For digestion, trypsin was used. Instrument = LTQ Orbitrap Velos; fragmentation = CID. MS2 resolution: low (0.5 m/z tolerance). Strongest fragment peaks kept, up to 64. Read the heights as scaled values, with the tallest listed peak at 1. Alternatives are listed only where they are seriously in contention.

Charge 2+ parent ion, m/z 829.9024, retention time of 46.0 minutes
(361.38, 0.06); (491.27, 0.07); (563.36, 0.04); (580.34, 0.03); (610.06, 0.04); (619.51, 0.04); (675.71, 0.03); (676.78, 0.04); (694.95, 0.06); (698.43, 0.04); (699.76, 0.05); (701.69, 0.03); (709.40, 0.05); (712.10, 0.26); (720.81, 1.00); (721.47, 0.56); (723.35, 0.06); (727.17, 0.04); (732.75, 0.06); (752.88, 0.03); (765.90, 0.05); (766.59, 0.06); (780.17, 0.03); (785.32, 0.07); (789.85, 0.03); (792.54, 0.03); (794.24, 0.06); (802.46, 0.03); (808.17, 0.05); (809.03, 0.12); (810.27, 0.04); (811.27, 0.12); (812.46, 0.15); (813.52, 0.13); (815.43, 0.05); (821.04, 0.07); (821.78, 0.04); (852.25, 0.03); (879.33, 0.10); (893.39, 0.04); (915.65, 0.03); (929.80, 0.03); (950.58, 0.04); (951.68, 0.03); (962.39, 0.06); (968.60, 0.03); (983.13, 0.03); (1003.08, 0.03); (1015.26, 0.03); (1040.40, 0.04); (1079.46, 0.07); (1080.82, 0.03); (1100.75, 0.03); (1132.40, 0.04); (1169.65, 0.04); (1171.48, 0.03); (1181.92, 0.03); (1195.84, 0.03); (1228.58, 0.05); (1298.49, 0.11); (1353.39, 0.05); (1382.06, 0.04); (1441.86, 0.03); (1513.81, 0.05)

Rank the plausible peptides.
{"AFPTYEALM[Oxidation]EETLK": "confident"}

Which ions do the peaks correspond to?
361.38 y3, 580.34 b5, 619.51 y5, 709.40 b6, 712.10 y12-H2O 2+, 720.81 y12 2+, 879.33 y7, 893.39 b8, 950.58 y8, 951.68 y8 isotope, 1040.40 b9, 1079.46 y9, 1169.65 b10, 1298.49 b11